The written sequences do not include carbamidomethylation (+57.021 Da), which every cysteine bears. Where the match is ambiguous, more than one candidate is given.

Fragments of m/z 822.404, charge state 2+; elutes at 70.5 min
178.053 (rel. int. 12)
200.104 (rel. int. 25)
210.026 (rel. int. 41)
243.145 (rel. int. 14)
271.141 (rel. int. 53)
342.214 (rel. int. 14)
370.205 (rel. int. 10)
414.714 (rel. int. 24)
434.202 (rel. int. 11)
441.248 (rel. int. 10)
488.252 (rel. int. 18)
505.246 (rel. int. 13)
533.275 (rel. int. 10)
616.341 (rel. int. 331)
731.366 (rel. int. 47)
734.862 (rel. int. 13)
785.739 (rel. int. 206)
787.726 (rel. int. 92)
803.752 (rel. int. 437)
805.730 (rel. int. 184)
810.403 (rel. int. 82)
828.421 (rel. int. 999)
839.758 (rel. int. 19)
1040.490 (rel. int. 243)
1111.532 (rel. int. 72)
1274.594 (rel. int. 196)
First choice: GAAAVYAPDPN(+0.98)AGALER (0.99)
Mods: deamidation on N11
Explained intensity: 67%
Cleavages seen: 8 of 16
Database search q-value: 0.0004
Source protein: Uncharacterized protein (CHLRE_06g278102v5, A0A2K3DNW4)
Residues: 193-209
Measured neutral mass: 1642.793 Da
Fragment matches:
200.10,b(3)
243.15,a(4)
271.14,b(4)
342.21,a(5)
370.21,b(5)
414.71,y(8)²⁺
533.28,b(6)
616.34,y(6)
731.37,y(7)
810.40,y(8)-H2O
828.42,y(8)
1040.49,y(10)
1111.53,y(11)
1274.59,y(12)

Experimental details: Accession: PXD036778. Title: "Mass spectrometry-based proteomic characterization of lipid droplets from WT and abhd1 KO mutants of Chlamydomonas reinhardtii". Organism: Chlamydomonas reinhardtii. Protein cleavage by trypsin. Instrument for these spectra: Q Exactive HF.